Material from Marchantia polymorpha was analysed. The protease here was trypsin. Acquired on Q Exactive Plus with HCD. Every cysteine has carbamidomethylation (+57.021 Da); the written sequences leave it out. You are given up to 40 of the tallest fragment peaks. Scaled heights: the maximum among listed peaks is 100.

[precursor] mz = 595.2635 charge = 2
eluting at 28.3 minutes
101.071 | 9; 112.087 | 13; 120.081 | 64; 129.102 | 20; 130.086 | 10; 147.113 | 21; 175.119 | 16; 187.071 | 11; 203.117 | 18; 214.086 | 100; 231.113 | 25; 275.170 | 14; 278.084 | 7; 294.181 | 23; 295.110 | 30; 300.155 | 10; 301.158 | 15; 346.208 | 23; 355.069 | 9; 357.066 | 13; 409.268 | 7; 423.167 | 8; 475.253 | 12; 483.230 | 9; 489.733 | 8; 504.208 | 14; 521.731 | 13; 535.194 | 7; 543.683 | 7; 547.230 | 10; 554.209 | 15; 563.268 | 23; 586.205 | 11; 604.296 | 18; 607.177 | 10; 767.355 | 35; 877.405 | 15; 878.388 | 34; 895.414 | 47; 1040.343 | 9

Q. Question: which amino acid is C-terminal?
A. Lysine (K)

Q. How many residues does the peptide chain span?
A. 10 amino acid residues.

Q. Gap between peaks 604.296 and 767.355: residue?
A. gap=163.059; residue=tyrosine (Y); residue mass=163.063

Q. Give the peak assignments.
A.
y1 147.113
y3 275.170
y4 346.208
y5 475.253
y6 604.296
y7 767.355
y8 895.414
y9(2+) 521.731
b2 295.110
b3 423.167
y1-H2O 129.102
y1-NH3 130.086
y8-H2O 877.405
y8-NH3 878.388
y9-CH4SO(2+) 489.733
b2-CH4SO 231.113
immonium Q 101.071
immonium F 120.081

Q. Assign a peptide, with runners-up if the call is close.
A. FM[+15.9949]QYEEAGAK (prob. 99%)

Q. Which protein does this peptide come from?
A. UTP-monosaccharide-1-phosphate uridylyltransferase (AXG93_1913s1990, A0A176WJ05), residues 115 to 124.

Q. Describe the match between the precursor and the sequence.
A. Since the calculated m/z is 595.2633, the error works out to +0.3 ppm.